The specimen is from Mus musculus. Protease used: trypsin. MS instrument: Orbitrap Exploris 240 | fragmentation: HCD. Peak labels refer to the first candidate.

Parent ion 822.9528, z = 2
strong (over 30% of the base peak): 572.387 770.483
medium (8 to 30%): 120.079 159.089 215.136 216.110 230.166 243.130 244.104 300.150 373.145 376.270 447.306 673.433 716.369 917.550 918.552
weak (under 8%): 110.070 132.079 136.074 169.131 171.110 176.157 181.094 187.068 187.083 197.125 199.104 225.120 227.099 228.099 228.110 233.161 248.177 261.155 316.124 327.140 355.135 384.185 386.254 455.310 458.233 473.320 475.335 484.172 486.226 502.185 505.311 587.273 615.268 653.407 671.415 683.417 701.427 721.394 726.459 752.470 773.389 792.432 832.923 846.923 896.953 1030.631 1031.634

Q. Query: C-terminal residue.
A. It is valine (V).

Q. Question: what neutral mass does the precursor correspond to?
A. Take the m/z, subtract 1.00728, multiply what remains by 2, and you get 1643.891 Da.

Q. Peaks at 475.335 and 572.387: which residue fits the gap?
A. That is a gap of 97.052, so it matches proline (P) (residue mass 97.053).

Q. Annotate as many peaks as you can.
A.
475.335  y2
572.387  y3
673.433  y4
770.483  y5
917.550  y6
1030.631  y7
243.130  b2
300.150  b3
486.226  b4
615.268  b5
752.470  y5-H2O
225.120  b2-H2O
215.136  a2
458.233  a4
587.273  a5
171.110  PT-CO internal
181.094  PT-H2O internal
187.068  EG internal
199.104  PT internal
216.110  GW-CO internal
233.161  LF-CO internal
244.104  GW internal
261.155  LF internal
316.124  WE internal
355.135  EGW-H2O internal
373.145  EGW internal
455.310  PK(+229.16) internal
502.185  EGWE internal
653.407  PTPK(+229.16) internal
120.079  imm(F)
159.089  imm(W)
230.166  whole tag

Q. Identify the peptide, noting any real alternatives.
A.
1) LEGWELFPTPK(+229.16)V | 0.99